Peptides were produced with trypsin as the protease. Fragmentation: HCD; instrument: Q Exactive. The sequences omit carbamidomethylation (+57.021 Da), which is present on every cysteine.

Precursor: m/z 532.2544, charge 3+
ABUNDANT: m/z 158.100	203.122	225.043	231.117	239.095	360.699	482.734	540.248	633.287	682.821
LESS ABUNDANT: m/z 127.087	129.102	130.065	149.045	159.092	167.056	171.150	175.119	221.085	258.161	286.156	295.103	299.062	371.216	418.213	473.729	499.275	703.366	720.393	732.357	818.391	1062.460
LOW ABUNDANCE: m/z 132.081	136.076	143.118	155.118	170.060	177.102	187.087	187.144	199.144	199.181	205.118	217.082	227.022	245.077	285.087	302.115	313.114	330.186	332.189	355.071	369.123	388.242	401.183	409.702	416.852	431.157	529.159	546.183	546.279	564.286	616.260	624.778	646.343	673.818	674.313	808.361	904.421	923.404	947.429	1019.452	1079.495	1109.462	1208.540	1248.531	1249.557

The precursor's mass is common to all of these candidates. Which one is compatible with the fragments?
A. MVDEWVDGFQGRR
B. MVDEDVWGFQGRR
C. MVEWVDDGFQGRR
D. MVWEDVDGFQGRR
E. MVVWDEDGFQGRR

Option E: MVVWDEDGFQGRR.

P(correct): 0.99
What each peak is: 159.092 Imm-W, 171.150 internal-VV-CO, 175.119 y_1, 199.144 internal-VV, 203.122 a_2, 217.082 internal-DE-CO, 231.117 b_2, 245.077 internal-DE, 258.161 internal-VW-CO, 286.156 internal-VW, 302.115 internal-WD, 330.186 b_3, 332.189 y_5^2+, 360.699 y_6^2+, 371.216 y_3-NH3, 388.242 y_3, 401.183 internal-VWD, 409.702 y_7-NH3^2+, 418.213 y_7^2+, 431.157 internal-WDE, 473.729 y_8-H2O^2+, 482.734 y_8^2+, 499.275 y_4-NH3, 540.248 y_9^2+, 546.183 internal-WDED, 624.778 y_10-NH3^2+, 633.287 y_10^2+, 646.343 y_5-NH3, 673.818 y_11-H2O^2+, 674.313 y_11-NH3^2+, 682.821 y_11^2+, 703.366 y_6-NH3, 720.393 y_6, 732.357 y_12^2+, 818.391 y_7-NH3, 947.429 y_8-NH3, 1062.460 y_9-NH3, 1079.495 y_9, 1248.531 y_10-NH3